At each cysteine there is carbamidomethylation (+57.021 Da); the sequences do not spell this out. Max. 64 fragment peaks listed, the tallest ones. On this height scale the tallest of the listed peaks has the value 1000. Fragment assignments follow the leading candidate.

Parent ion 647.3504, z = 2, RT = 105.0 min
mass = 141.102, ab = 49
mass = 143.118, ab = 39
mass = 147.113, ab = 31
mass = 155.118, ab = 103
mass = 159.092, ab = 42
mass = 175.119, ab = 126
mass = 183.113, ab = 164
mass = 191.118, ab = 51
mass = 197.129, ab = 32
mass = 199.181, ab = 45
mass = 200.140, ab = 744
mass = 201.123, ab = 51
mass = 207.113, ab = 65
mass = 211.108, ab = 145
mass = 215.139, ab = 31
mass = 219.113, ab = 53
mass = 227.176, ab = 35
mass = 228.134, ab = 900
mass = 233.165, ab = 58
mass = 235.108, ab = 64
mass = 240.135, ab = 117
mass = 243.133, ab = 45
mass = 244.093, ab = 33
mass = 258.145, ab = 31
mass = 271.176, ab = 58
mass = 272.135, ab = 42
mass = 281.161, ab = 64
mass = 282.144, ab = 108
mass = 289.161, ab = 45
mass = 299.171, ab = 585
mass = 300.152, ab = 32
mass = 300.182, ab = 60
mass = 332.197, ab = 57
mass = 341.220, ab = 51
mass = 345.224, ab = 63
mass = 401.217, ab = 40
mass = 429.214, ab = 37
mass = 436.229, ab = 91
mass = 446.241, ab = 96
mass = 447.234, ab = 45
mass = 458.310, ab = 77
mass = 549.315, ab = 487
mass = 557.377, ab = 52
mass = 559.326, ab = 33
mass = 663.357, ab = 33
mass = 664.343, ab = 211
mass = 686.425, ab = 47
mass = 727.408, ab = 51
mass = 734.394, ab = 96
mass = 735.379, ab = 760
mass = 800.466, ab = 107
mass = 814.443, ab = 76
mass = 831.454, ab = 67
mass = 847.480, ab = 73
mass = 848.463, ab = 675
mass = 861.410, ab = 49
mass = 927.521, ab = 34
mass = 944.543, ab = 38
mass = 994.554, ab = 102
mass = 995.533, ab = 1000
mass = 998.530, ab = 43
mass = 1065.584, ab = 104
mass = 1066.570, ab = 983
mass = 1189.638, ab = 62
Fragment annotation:
y8	995.533
y9	1066.570
b2	228.134
y6	735.379
a2	200.140
y7	848.463
b3	299.171
y4	549.315
y5	664.343
b2-NH3	211.108
y1	175.119
b3-NH3	282.144
b4	446.241
y3	436.229
b3-H2O	281.161
a3	271.176
internal LAF	332.197
internal AF	219.113
internal AF-CO	191.118
y2	289.161
y2-NH3	272.135
b4-NH3	429.214
b5	559.326
Plausible peptides:
* NLAFIAN(deam)LFNR [confident]
Formula: C60H92N16O16 | Share of listed intensity explained: 75% | Bond coverage: 9 of 10 | Precursor neutral mass: 1292.686 Da | Residues whose order the peaks leave open: N1-L2

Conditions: Species: Homo sapiens. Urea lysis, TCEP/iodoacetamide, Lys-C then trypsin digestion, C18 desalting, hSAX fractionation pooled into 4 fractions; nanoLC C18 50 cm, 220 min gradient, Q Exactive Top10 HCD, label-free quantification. Experimental condition: strain: NB4; material: cells; medium: RPMI-1640; method: label-free nanoLC-MS/MS, Q Exactive, Top10 HCD. These are HCD spectra.